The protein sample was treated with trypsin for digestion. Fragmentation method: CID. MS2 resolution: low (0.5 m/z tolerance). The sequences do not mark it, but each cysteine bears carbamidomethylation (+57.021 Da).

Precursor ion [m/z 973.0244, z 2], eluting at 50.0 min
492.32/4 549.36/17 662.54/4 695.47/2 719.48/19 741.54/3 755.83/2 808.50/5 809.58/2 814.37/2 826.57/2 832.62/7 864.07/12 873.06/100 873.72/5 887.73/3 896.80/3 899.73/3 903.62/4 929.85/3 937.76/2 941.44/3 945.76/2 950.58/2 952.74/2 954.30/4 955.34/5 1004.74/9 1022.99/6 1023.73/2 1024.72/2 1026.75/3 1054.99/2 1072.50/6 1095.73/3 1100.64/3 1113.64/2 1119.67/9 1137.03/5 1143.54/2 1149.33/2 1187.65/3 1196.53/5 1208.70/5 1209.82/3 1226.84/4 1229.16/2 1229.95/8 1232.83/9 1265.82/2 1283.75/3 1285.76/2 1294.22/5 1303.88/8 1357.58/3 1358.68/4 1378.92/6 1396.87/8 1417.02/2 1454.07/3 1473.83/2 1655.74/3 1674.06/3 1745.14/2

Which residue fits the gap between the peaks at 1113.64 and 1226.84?
Gap of 113.20 observed, consistent with residue mass 113.08 for leucine or isoleucine (L/I).

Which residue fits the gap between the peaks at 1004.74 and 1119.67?
Delta = 114.93; match: aspartate (D) (residue mass 115.03).

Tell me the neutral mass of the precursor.
In daltons, 1944.034, from (m/z − 1.00728) × 2.

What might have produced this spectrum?
TVPSGSLALDTALGIGGYPR (99%)

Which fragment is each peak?
* 492.32 = y4+
* 549.36 = y5+
* 662.54 = y6+
* 695.47 = b8-H2O+
* 719.48 = y7+
* 808.50 = b9-H2O+
* 826.57 = b9+
* 832.62 = y8+
* 864.07 = y18-H2O++
* 873.06 = y18++
* 903.62 = y9+
* 1004.74 = y10+
* 1095.73 = b12-H2O+
* 1113.64 = b12+
* 1119.67 = y11+
* 1208.70 = b13-H2O+
* 1209.82 = b13-H2O+ M+1
* 1226.84 = b13+
* 1232.83 = y12+
* 1265.82 = b14-H2O+
* 1283.75 = b14+
* 1285.76 = y13-H2O+
* 1303.88 = y13+
* 1378.92 = b15-H2O+
* 1396.87 = b15+
* 1417.02 = y14+
* 1674.06 = b18+
* 1745.14 = y18+